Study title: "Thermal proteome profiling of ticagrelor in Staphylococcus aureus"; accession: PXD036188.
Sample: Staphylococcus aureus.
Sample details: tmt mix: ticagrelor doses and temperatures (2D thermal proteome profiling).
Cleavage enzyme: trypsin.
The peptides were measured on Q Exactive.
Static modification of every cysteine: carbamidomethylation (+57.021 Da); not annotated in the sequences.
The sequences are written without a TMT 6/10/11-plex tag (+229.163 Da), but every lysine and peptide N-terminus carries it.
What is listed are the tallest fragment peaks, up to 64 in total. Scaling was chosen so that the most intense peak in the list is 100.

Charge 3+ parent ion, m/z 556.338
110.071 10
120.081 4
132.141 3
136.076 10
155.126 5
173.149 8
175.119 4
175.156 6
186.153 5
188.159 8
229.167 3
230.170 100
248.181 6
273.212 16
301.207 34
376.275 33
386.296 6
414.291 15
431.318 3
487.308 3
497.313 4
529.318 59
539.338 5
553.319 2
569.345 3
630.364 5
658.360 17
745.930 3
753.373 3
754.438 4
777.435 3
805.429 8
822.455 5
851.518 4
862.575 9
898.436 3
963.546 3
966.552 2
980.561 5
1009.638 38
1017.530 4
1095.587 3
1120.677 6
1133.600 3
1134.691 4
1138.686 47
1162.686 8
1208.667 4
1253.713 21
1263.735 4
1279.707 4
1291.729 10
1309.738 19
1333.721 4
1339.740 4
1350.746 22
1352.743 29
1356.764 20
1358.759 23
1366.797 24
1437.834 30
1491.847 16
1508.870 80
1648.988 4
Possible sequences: {"AIDEFKEK": "99%"}
Molecular formula: C68[13C]12H130N13[15N]3O21
Theoretical neutral mass: 1665.9910 Da
Intensity explained: 55%
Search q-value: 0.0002
Neutral mass: 1665.992 Da
Order taken from the database: none
Labelled peaks:
120.081: Imm-F
230.170: whole tag
273.212: a1
301.207: b1
376.275: y1
386.296: a2
414.291: b2
487.308: y2-H2O
529.318: b3
630.364: a4
658.360: b4
777.435: a5
805.429: b5
862.575: y3
1009.638: y4
1120.677: y5-H2O
1134.691: a6
1138.686: y5
1162.686: b6
1253.713: y6
1263.735: a7
1291.729: b7
1366.797: y7